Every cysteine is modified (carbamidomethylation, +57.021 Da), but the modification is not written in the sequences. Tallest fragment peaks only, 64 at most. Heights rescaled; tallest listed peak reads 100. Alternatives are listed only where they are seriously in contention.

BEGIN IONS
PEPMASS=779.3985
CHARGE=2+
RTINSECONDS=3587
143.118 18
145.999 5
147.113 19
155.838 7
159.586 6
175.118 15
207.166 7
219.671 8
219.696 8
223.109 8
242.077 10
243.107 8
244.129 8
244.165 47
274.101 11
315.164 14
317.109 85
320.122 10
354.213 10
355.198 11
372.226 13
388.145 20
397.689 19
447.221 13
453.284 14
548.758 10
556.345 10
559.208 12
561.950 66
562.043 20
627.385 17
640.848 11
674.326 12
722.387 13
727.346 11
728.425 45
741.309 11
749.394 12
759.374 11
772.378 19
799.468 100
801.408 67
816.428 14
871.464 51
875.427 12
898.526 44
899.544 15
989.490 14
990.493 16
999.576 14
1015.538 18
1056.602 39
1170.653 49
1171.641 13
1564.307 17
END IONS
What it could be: {"[+43.0058]-SEGANGTVATAAIQPK": 0.99}
Mods: carbamylation on the N-terminus; Formula: C64H108N20O25; Calculated monoisotopic mass: 1556.7794 Da; Precursor mass error: +1.9 ppm; Backbone bonds with an ion: 12 of 15; Observed mass: 1556.782 Da
Identified fragments:
- y1 +K, 147.113
- y2 +P, 244.165
- y3 +Q, 372.226
- y5 +AI, 556.345
- y6 +A, 627.385
- y7 +T, 728.425
- y8 +A, 799.468
- y9 +V, 898.526
- y10 +T, 999.576
- y11 +G, 1056.602
- y12 +N, 1170.653
- b3 +[+43.0058]-SEG, 317.109
- b4 +A, 388.145
- b6 +NG, 559.208
- y3-H2O, 354.213
- y3-NH3, 355.198
- y14-H2O^2, 640.848
- b2-H2O, 242.077
- b8-H2O, 741.309
- GAN internal, 243.107
- ATA internal, 244.129
- ATAA internal, 315.164

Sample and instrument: Sampled organism(s): Homo sapiens. Conditions of this sample: strain: NB4; material: cells; medium: RPMI-1640; method: label-free nanoLC-MS/MS, Q Exactive, Top10 HCD. Proteins were digested with trypsin. Peptides were fragmented with HCD.